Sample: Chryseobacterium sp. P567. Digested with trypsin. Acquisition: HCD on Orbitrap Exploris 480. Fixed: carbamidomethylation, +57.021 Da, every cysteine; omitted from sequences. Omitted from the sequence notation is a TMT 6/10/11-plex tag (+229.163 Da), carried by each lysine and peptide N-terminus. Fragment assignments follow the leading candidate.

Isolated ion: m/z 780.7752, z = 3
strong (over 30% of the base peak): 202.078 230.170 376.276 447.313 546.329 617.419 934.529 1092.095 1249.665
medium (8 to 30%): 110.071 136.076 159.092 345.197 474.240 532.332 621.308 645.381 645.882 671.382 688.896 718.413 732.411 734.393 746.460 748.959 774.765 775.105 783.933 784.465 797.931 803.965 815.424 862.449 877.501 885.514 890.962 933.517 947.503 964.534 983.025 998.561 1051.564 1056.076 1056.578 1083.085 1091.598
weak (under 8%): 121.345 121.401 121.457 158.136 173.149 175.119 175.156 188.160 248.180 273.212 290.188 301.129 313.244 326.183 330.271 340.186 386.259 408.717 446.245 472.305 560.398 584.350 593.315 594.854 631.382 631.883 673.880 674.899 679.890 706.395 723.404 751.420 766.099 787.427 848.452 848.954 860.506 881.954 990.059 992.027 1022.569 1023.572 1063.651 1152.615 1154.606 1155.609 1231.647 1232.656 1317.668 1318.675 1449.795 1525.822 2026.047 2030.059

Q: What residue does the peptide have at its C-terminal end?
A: Lysine, i.e. K.

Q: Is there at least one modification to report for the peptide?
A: No.

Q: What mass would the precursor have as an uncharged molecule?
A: Subtract 1.00728 from the m/z and multiply the result by 3: 2339.304 Da.

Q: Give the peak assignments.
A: y1 (376.28); y2 (447.31); y3 (560.40); y4 (617.42); y5 (746.46); y6 (877.50); y7 (964.53); y8 (1051.56); y9 (1152.62); y10 (1249.67); y11++ (803.97); y12++ (860.51); y14++ (998.56); b1 (345.20); b2 (474.24); b3 (621.31); b4 (734.39); b5++ (546.33); b6++ (594.85); b7++ (645.38); b8++ (688.90); b9++ (732.41); b10++ (797.93); b11++ (862.45); b12++ (890.96); b13++ (947.50); b14++ (983.03); y10-H2O (1231.65); b8-H2O++ (679.89); b9-H2O++ (723.40); b12-H2O++ (881.95); a2 (446.25); a3 (593.32); a4 (706.40); parent-H2O+++ (774.77); parent-NH3+++ (775.11); whole tag (230.17); b7++ 13C (645.88); y10-H2O 13C (1232.66)

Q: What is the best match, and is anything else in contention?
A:
1. DEFIKPTSSMEGLAK, 99%

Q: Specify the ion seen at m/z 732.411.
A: The peak at m/z 732.411 is assigned to b9++, which represents the first 9 residues (DEFIKPTSS), charge 2+.

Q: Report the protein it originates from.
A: Beta-ketoadipyl-CoA thiolase (pcaF, A0AAD0YYA5, Chryseobacterium indologenes), residues 223 to 237.